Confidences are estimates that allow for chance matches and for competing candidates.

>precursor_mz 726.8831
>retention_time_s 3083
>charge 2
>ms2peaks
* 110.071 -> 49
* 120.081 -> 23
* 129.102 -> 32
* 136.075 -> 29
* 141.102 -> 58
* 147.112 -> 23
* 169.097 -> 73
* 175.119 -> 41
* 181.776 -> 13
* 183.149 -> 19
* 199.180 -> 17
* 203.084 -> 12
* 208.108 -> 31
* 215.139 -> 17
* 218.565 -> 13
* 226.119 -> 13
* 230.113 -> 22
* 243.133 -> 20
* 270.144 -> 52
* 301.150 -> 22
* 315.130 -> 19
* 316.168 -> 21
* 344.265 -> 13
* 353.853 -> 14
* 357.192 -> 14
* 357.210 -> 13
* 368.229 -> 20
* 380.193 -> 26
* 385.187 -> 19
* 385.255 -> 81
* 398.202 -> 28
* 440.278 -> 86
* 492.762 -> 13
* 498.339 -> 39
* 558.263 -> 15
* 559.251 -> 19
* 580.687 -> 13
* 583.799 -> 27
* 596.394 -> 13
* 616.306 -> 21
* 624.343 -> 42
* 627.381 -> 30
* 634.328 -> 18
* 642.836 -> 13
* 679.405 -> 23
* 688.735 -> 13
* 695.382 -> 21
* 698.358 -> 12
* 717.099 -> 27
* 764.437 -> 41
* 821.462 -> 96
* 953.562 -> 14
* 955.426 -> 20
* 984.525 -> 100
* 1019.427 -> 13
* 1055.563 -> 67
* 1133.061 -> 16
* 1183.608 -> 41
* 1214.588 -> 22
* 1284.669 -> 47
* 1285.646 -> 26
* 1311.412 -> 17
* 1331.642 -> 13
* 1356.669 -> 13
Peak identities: 175.119 y1, 385.255 y3, 498.339 y4, 627.381 y5, 764.437 y6, 821.462 y7, 984.525 y8, 492.762 y8++, 1055.563 y9, 1284.669 y11, 642.836 y11++, 169.097 b2, 270.144 b3, 398.202 b4, 955.426 b9, 368.229 y3-NH3, 583.799 y10-NH3++, 634.328 y11-NH3++, 380.193 b4-H2O, 141.102 a2, 215.139 EI-CO internal, 230.113 TQ internal, 243.133 EI internal, 301.150 ATQ internal, 110.071 immonium H, 136.075 immonium Y
Candidate sequences:
  PATQAYGHEIPLR (prob. 99%)
Chemical formula: C65H101N19O19; Monoisotopic mass: 1451.7521 Da

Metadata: The analysed material came from Homo sapiens. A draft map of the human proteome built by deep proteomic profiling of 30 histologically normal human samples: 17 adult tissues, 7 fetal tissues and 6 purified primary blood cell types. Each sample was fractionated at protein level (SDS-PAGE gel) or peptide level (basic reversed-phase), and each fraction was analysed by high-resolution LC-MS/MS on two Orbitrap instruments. Recorded for this sample: clinical group: histologically normal; time: adult; material: urinary bladder; extract: basic reversed-phase peptide fractionation; method: basic reversed-phase fractionation, LTQ Orbitrap Elite; fraction: 11. These are HCD spectra.